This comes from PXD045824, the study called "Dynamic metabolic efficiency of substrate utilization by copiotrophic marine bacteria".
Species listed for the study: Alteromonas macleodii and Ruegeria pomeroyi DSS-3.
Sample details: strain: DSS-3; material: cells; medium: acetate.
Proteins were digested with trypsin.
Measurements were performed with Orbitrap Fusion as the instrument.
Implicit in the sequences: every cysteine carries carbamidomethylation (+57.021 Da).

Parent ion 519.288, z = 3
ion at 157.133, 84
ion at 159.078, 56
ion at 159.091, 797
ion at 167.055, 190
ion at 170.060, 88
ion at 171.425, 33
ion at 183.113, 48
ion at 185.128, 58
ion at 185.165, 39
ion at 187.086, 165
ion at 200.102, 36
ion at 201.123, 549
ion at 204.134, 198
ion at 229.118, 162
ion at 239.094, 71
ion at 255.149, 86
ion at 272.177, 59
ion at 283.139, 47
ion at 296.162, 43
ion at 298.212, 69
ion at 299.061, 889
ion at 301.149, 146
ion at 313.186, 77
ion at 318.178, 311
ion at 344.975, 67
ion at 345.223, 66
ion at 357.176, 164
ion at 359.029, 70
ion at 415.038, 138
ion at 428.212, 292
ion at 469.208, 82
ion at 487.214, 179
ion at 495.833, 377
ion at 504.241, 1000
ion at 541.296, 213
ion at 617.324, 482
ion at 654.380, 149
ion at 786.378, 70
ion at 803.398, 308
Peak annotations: 204.134 = y2 | 318.178 = y3 | 504.241 = y5 | 617.324 = y6 | 803.398 = y7 | 229.118 = b2 | 357.176 = b3 | 428.212 = b4 | 541.296 = b5 | 654.380 = b6 | 301.149 = y3-NH3 | 487.214 = y5-NH3 | 786.378 = y7-NH3 | 201.123 = a2 | 157.133 = internal AL-CO | 185.128 = internal AL | 200.102 = internal QA | 298.212 = internal ALL | 313.186 = internal LQA | 159.091 = Imm-W
Putative IDs:
- DLQALLVWIGENGK [very high, 99%]
Modifications: none; Molecular formula: C71H114N18O21; Backbone bonds with an ion: 10 of 13; Protein: AAA+ ATPase domain-containing protein (SPO1934, Q5LS36); Position in protein: 160-173; Order not fixed by the main ion series: D1-L2, G10-E11, G13-K14